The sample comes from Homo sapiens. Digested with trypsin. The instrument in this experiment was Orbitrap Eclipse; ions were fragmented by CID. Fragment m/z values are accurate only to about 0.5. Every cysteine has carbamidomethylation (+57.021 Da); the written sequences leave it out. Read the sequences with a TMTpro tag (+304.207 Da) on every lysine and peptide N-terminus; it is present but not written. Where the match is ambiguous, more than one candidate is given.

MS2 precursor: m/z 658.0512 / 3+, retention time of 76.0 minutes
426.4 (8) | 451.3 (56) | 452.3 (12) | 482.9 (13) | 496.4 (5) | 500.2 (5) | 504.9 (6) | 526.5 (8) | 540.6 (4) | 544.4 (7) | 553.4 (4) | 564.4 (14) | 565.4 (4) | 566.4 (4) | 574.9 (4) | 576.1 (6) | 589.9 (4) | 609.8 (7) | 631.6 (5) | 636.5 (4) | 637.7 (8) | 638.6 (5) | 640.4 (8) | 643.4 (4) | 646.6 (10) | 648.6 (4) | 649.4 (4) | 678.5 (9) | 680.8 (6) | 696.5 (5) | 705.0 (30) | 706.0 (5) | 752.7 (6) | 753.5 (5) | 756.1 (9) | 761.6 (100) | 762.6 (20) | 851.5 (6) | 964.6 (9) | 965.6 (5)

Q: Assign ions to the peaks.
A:
  451.3 y(1)
  564.4 y(2)
  678.5 y(3)
  504.9 y(6)²⁺
  851.5 b(5)
  964.6 b(6)
  482.9 b(6)²⁺
  705.0 b(10)²⁺
  761.6 b(11)²⁺
  452.3 y(1) M+1
  565.4 y(2) M+1
  965.6 b(6) M+1

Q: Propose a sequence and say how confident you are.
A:
1. SLAQFISDQNIK (99%)

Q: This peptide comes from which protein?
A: 6-phosphofructo-2-kinase/fructose-2,6-bisphosphatase 4 (PFKFB4, Q16877), residues 284 to 295.

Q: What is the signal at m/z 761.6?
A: The peak at m/z 761.6 is assigned to b(11)²⁺, which represents the first 11 residues (SLAQFISDQNI), charge 2+.

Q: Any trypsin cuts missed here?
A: Missed sites: 0.

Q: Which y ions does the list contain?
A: y1, y2, y3 and y6.